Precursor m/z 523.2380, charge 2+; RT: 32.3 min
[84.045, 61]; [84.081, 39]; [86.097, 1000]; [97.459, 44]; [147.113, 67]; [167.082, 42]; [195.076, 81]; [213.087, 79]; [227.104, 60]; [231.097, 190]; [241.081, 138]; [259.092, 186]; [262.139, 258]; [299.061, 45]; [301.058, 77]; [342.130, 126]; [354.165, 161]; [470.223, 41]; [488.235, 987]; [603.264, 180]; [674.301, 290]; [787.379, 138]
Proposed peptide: EEIADPEDK
Certainty: 99%
Theoretical neutral mass: 1044.4611 Da
Intensity explained: 93%
Source protein: Calreticulin (Q9STD3)
Taxon: Chlamydomonas reinhardtii
Stretches of unproven order: P6-E7
Labelled peaks: 147.11 -> y1, 262.14 -> y2, 488.24 -> y4, 603.26 -> y5, 674.30 -> y6, 787.38 -> y7, 259.09 -> b2, 470.22 -> y4-H2O, 241.08 -> b2-H2O, 354.17 -> b3-H2O, 231.10 -> a2, 213.09 -> internal DP, 227.10 -> internal PE, 342.13 -> internal DPE, 84.05 -> immonium E-H2O, 84.08 -> immonium K-NH3, 86.10 -> immonium L/I

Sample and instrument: In terms of species, the sample is from Chlamydomonas reinhardtii. The sample: material: soluble secretome of mating gametes; extract: SDS-PAGE gel slice, tryptic digest. Digestion: trypsin. The instrument in this experiment was Orbitrap Fusion.